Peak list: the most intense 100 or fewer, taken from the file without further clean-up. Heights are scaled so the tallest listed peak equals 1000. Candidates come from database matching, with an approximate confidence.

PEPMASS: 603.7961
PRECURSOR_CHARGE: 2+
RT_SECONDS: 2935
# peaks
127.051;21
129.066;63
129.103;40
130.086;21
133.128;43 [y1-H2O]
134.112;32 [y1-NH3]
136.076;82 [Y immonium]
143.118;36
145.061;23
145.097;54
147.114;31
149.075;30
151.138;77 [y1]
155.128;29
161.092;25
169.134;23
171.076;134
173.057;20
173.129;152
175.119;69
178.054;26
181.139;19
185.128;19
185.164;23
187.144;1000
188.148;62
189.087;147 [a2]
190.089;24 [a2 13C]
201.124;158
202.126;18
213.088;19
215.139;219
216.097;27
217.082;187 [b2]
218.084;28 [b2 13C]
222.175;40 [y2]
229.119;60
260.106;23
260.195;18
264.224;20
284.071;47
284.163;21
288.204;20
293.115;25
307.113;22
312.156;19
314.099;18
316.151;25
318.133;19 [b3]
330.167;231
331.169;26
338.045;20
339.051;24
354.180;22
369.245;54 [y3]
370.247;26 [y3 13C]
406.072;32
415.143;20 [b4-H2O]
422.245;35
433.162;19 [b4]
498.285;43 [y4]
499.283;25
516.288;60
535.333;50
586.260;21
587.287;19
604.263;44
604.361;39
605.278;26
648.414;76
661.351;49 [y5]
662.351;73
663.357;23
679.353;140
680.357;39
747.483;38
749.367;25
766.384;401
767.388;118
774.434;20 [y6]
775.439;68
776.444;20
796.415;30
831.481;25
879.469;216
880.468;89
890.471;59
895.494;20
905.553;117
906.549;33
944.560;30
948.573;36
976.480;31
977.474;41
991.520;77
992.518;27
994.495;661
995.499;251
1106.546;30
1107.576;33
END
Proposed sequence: TDTDLYEFAK[Label:2H(4)] (confidence 90%)
Chemical formula: C54H75[2H]4N11O20 | Mass error: +1.9 ppm | Share of listed intensity explained: 13% | Bond coverage: 8 of 9 | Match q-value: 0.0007 | Source protein: Peptidylprolyl isomerase domain and WD repeat-containing protein 1 (PPWD1, Q96BP3) | Protein positions: 269-278 | Residues whose order the peaks leave open: T1-D2

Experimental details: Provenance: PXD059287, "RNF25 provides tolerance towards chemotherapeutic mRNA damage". The biological source of the sample is Homo sapiens. SILAC HAP1 lysates (RIPA, 500 mM NaCl, sonication) pooled 1:1:1, acetone precipitated, trypsin digested; diGly antibody or TiO2 enrichment, SCX fractionation, StageTips; nanoLC C18 55 cm, DDA top15 HCD on Orbitrap. Conditions of this sample: strain: HAP1; material: cells; dose: 5 µM; time: 4 hours; extract: diGly (ubiquitin remnant) peptide enrichment. Digested with trypsin. Fragment spectra were generated by HCD and measured on Q Exactive Plus.